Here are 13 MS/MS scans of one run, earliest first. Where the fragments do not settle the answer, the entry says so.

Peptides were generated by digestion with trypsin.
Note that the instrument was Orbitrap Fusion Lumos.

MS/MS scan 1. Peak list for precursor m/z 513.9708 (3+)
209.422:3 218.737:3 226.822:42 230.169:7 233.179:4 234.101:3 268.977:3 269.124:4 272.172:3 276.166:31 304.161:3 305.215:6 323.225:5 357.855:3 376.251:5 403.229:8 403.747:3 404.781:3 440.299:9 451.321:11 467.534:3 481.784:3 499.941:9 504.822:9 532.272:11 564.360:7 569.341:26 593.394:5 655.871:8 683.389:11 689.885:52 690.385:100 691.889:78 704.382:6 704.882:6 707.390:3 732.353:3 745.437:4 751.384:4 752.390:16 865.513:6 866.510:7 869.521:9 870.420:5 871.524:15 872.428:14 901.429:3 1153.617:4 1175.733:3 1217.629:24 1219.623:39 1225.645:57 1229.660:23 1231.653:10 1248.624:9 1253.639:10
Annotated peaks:
mz,ion
569.341,b5++
683.389,b7++
532.272,y4
440.299,b3++
504.822,b4++
403.229,y3
305.215,intact tag
376.251,b1
404.781,b2++
304.161,y2
732.353,y6
Ranking: {"(tmtpro)-AK(tmtpro)AEEVER": "90%"}
Calculated mass: 1538.8914 Da
Species: Bdellovibrio bacteriovorus
Neutral mass: 1538.891 Da

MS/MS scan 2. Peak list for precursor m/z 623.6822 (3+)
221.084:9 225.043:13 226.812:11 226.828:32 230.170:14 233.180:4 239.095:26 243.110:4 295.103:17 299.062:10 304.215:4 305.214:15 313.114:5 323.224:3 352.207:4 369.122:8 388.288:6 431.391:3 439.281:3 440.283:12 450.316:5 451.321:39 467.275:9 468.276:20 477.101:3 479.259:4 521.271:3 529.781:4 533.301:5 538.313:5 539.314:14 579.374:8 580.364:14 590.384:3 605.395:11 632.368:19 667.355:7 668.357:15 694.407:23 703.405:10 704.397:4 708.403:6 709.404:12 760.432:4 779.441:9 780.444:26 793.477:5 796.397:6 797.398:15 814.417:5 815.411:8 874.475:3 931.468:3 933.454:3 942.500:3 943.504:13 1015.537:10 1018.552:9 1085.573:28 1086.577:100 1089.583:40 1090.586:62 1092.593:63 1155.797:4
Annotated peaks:
mz,ion
1092.593,y7-NH3
451.321,y1
694.407,y3
632.368,b4
305.214,intact tag
580.364,y2
703.405,b5
793.477,y4
533.301,b3
760.432,b6
243.110,int AGN
874.475,b7
Ranking: {"(tmtpro)-NGGVAGNTTVNQ(deam)K(tmtpro)": "90%", "(tmtpro)-NGGVAGNTTVN(deam)QK(tmtpro)": "10%"}
The peaks do not settle the modification site.
Calculated mass: 1868.0249 Da
Neutral mass: 1868.025 Da

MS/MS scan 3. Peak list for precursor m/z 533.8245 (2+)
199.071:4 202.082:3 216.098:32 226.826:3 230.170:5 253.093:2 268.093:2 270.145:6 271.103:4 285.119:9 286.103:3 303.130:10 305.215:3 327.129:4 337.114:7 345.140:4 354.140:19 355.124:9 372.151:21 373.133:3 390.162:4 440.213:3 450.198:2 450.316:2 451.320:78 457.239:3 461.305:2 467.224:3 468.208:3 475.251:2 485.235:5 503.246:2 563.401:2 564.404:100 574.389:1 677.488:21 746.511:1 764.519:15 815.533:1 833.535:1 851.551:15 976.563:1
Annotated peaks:
mz,ion
564.404,y2
451.320,y1
216.098,b2
677.488,y3
372.151,b4-H2O
764.519,y4
851.551,y5
303.130,b3
285.119,b3-H2O
485.235,b5-H2O
199.071,b2-NH3
390.162,b4
286.103,b3-NH3
373.133,b4-NH3
305.215,intact tag
202.082,int NS
475.251,a5
503.246,b5
833.535,y5-H2O
746.511,y4-H2O
Ranking: {"TNSSIIK(tmtpro)": "99%"}
Calculated mass: 1065.6355 Da
Species: Bdellovibrio bacteriovorus
Neutral mass: 1065.634 Da

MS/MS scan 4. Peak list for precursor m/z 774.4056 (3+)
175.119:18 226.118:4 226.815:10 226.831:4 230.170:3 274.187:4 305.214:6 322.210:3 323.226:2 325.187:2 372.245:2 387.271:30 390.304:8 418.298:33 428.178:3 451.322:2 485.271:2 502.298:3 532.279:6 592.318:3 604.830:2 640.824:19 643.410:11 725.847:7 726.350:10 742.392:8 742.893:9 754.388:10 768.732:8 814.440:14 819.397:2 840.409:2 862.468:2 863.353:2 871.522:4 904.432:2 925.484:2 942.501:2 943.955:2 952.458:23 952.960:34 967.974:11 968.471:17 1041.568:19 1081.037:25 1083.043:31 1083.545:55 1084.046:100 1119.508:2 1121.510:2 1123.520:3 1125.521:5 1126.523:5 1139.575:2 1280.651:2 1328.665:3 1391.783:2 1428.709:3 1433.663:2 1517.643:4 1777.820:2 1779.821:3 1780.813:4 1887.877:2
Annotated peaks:
mz,ion
952.960,y18++ isotope
418.298,b1
387.271,y3
952.458,y18++
1041.568,y9
175.119,y1
814.440,y7
643.410,b3
726.350,y14++ isotope
390.304,a1
768.732,precursor-NH3+++
725.847,y14++
305.214,intact tag
871.522,b5
274.187,y2
502.298,y4
428.178,int PSQD
325.187,int PQV
942.501,y8
485.271,y4-NH3
1280.651,b10
1433.663,y14-NH3
Ranking: {"(tmtpro)-LPQVEGTGGDVQPSQDLVR with a sodium ion in place of a proton (+21.982 Da) (unlocalised)": "90%"}
Neutral mass: 2320.195 Da

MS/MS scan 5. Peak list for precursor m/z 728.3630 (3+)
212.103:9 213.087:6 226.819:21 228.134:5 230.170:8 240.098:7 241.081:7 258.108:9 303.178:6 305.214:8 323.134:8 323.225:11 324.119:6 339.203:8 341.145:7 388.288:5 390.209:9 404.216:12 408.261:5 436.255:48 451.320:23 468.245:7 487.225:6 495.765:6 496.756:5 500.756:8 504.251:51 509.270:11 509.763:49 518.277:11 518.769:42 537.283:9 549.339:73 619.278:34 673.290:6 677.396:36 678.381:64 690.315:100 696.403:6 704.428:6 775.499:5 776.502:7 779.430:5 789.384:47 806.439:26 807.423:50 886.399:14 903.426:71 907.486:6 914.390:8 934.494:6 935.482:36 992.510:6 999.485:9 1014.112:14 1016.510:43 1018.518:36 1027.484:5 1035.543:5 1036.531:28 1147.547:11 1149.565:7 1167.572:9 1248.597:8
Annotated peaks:
mz,ion
690.315,y7
549.339,b2
903.426,y9
678.381,b3
504.251,y5
807.423,b4
436.255,b1
789.384,y8
1016.510,y10
1018.518,b6-H2O
935.482,b5
619.278,y6
1036.531,b6
886.399,y9-NH3
1147.547,y11
390.209,y4
1167.572,b7
258.108,int EQ
999.485,y10-NH3
1248.597,y12
305.214,intact tag
1149.565,b7-H2O
240.098,int EQ-H2O
673.290,y7-NH3
303.178,y3
487.225,y5-NH3
907.486,a5
779.430,a4
408.261,a1
228.134,int LN
Ranking: {"(tmtpro)-MIQ(deam)EQTMLNVADNSGAR": "65%", "(tmtpro)-MIQEQ(deam)TMLNVADNSGAR": "30%"}
The peaks do not settle the modification site.
Neutral mass: 2182.067 Da

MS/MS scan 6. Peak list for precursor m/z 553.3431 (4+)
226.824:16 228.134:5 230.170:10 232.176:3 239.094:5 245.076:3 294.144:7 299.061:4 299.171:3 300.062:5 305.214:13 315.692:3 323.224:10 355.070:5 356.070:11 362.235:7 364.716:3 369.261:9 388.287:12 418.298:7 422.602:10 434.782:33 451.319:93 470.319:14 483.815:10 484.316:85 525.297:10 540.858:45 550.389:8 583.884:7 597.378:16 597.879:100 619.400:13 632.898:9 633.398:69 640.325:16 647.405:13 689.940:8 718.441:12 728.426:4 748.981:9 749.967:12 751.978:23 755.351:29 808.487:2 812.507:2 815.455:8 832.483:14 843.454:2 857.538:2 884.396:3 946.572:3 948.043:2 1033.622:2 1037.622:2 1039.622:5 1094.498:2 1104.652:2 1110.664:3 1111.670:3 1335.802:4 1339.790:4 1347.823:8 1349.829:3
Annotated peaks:
mz,ion
597.879,b5++
451.319,y1
484.316,b3++
633.398,b6++
540.858,b4++
434.782,b2++
832.483,y5
647.405,y3
305.214,intact tag
718.441,y4
369.261,b1++
689.940,b7++
815.455,y5-NH3
550.389,y2
228.134,int IN
315.692,y3-NH3++
299.171,int INA
Ranking: {"(tmtpro)-K(tmtpro)MVINALNAN(-nh3)VK(tmtpro)": "75%"}
Neutral mass: 2209.343 Da

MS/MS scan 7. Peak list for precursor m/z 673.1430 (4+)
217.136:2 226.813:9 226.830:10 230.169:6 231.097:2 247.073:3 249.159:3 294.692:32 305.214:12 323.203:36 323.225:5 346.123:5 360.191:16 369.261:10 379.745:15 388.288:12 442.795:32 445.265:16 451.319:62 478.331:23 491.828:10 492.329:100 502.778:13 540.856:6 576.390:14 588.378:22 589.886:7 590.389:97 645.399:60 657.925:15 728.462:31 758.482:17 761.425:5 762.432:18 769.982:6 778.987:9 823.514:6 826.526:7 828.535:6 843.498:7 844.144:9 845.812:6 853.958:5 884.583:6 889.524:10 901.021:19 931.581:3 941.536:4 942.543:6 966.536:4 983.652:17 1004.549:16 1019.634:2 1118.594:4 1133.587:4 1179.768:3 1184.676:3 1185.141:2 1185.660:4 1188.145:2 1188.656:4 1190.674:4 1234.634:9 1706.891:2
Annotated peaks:
mz,ion
492.329,b3++
590.389,b5++
451.319,y1
645.399,y3
323.203,y3++
442.795,b2++
294.692,y2++
728.462,b7++
588.378,y2
901.021,b10++
983.652,b3
758.482,y4
360.191,int PVY
1004.549,y6
445.265,y5++
379.745,y4++
502.778,y6++
305.214,intact tag
889.524,y5
369.261,b1++
778.987,b8++
1234.634,y8
884.583,b2
769.982,b8-H2O++
540.856,b4++
853.958,y12++
346.123,int TEN(deam)
1133.587,y7
966.536,b11++
247.073,int N(deam)M
1179.768,b5
231.097,int TE
Ranking: {"(tmtpro)-K(tmtpro)FVPVYITEN(deam)MIGHK(tmtpro)": "99%"}
Calculated mass: 2688.5495 Da
Species: Bdellovibrio bacteriovorus
Neutral mass: 2688.543 Da

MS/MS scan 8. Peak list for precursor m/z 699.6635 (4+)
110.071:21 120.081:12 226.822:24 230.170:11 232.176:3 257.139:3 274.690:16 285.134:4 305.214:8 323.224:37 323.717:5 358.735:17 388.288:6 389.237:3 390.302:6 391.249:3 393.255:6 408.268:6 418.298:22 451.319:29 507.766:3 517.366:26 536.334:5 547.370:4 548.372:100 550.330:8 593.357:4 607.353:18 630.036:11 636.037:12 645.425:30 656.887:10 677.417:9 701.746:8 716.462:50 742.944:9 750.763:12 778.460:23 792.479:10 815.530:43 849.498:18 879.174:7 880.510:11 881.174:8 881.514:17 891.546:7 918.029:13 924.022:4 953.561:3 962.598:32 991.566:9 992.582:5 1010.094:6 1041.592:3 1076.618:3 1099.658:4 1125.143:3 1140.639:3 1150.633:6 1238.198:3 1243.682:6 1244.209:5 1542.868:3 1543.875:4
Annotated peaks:
mz,ion
716.462,b4
815.530,b5
645.425,b3
451.319,y1
517.366,b2
418.298,b1
305.214,intact tag
390.302,a1
Ranking: {"(tmtpro)-LVQAVPETQVIPVYVGGEASK(tmtpro) with an M+3 precursor": "80%"}
Neutral mass: 2794.625 Da (M+3 peak)

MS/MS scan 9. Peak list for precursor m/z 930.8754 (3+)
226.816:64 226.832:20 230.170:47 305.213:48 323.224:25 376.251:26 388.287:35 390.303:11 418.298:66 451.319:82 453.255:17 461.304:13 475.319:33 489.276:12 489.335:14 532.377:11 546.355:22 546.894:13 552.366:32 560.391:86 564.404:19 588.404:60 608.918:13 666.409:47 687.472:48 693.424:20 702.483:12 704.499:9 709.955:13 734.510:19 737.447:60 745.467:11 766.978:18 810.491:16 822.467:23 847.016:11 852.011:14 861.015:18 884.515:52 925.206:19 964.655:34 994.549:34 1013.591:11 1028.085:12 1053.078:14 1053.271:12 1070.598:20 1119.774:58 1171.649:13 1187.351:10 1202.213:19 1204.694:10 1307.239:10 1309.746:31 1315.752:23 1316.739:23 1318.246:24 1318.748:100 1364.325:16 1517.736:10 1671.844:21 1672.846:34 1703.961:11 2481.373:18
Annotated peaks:
mz,ion
560.391,b5++
451.319,y1
418.298,b1
737.447,y4
588.404,b3
1119.774,b5
884.515,y5
687.472,b4
305.213,intact tag
666.409,y3
1672.846,y11 isotope
475.319,b2
552.366,y2
1671.844,y11
1070.598,y6
925.206,precursor-NH3+++
861.015,b10++
766.978,b8++
810.491,b9++
852.011,b10-H2O++
608.918,b6++
1171.649,y7
709.955,b7++
702.483,int GIVK(tmtpro)
390.303,a1
532.377,int VK(tmtpro)
Ranking: {"(tmtpro)-LGIVK(tmtpro)PW(ox)NSTWFANTK(tmtpro)": "75%"}
Neutral mass: 2789.604 Da

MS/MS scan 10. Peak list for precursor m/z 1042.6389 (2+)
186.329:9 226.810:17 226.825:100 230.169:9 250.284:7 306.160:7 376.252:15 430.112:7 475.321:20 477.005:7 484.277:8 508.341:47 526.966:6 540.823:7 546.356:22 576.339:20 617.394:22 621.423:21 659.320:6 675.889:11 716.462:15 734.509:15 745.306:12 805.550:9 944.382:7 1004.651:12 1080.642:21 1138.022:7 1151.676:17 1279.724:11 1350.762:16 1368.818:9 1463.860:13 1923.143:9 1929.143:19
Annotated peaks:
mz,ion
508.341,y2
617.394,b4
546.356,b3
1080.642,b9
621.423,y3
475.321,b2
1151.676,b10
1350.762,b12
716.462,b5
734.509,y4
376.252,b1
1463.860,b13
1004.651,y7
1279.724,b11
1368.818,y11
805.550,y5
Ranking: {"(tmtpro)-AVAAVN(-nh3)GPIAQALIGK(tmtpro)": "35%", "(tmtpro)-AVAAVN(-nh3)GPIAQAILGK(tmtpro)": "35%"}
The sequence fits with Ile and with Leu.
Neutral mass: 2083.263 Da

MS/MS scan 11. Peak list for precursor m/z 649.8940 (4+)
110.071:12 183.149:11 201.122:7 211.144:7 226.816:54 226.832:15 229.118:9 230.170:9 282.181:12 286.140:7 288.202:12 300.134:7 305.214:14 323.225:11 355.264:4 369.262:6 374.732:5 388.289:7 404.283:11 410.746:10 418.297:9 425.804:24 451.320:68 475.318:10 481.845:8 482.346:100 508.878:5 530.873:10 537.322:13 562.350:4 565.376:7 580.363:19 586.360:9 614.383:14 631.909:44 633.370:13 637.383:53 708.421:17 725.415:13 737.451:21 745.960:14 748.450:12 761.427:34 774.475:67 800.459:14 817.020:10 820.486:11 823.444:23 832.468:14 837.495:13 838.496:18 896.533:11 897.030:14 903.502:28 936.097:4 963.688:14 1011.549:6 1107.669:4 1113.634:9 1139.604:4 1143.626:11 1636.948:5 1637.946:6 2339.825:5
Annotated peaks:
mz,ion
482.346,b3++
451.320,y1
774.475,b8++
637.383,y3
631.909,b5++
425.804,b2++
823.444,y5
737.451,b7-NH3++
580.363,y2
708.421,y4
745.960,b7++
963.688,b3
305.214,intact tag
183.149,int LP-CO
530.873,b4++
229.118,int ID
300.134,int PW(ox)
201.122,int ID-CO
286.140,int IDG
211.144,int LP
369.262,b1++
562.350,y2-H2O
Ranking: {"(tmtpro)-K(tmtpro)LLPW(ox)IDGLLDAGEK(tmtpro)": "75%"}
Neutral mass: 2595.547 Da

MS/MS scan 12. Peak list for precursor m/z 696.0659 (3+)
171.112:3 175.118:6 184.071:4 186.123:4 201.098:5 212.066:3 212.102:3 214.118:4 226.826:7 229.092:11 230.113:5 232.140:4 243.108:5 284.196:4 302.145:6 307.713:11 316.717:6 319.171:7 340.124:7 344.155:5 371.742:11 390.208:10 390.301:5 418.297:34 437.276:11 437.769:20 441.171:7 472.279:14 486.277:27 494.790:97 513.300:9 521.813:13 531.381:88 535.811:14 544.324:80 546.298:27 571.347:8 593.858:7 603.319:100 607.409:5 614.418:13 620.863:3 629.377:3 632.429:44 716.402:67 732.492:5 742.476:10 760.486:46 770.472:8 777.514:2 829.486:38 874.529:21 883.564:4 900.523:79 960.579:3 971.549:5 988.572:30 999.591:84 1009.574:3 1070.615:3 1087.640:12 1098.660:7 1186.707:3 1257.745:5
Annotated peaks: nothing assigned
Ranking: no confident match
Neutral mass: 2085.176 Da

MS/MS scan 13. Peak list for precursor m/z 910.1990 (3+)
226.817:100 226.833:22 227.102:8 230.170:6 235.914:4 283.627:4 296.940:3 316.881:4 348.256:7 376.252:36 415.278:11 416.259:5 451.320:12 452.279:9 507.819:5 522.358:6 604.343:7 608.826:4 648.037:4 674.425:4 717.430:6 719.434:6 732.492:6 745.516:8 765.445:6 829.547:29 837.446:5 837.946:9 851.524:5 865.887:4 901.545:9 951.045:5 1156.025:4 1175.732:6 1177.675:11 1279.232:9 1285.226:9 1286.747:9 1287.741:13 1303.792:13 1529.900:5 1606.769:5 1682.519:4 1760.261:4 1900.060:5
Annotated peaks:
mz,ion
376.252,b1
829.547,y5
1303.792,y9
451.320,y1
415.278,y5++
901.545,b6
348.256,a1
604.343,b3
717.430,b4
732.492,y4
765.445,y11++
522.358,y2
1529.900,y11
1900.060,b15
Ranking: {"(tmtpro)-APMILALANPEPEILPPLAK(tmtpro) and a sodium ion in place of a proton (+21.982 Da), position not fixed by the fragments": "90%"}
Neutral mass: 2727.575 Da